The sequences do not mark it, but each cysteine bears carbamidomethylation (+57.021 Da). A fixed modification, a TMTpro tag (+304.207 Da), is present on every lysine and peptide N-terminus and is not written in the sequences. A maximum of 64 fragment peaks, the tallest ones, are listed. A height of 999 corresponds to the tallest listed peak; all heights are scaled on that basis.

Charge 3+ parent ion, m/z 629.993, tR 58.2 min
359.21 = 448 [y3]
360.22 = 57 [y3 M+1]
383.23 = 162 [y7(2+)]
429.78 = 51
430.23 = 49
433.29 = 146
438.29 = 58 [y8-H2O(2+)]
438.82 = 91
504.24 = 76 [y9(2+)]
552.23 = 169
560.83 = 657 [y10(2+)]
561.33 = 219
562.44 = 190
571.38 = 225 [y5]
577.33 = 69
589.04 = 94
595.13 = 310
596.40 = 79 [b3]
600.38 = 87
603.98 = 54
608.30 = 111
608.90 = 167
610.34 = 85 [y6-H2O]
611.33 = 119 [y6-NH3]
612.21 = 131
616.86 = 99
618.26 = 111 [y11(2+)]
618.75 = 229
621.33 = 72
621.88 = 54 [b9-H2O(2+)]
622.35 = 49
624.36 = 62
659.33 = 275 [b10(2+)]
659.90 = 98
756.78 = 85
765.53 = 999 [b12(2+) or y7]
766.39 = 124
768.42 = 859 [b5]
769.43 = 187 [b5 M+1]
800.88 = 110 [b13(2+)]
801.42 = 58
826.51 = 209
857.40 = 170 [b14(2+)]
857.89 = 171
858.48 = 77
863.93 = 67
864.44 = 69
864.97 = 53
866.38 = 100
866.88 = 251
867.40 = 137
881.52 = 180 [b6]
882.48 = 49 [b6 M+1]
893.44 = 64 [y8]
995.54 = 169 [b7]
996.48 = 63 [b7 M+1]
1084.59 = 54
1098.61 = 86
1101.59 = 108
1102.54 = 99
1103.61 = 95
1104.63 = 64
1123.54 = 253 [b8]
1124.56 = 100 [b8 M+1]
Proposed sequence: SGFGDLNQHGPDAIR [99%]
Share of listed intensity explained: 56%
Cleavages seen: 10 of 14
Species: Streptomyces formicae

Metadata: The sample was obtained from Streptomyces formicae. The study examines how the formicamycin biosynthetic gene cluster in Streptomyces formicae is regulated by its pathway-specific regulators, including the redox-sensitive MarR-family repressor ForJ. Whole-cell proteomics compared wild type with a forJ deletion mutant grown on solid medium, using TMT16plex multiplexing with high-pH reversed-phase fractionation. Sample details: material: whole-cell biomass; medium: SFM agar; time: 5 days growth. The digestion used trypsin. Instrument = Orbitrap Eclipse; fragmentation = CID. Fragment tolerance: 0.5 m/z.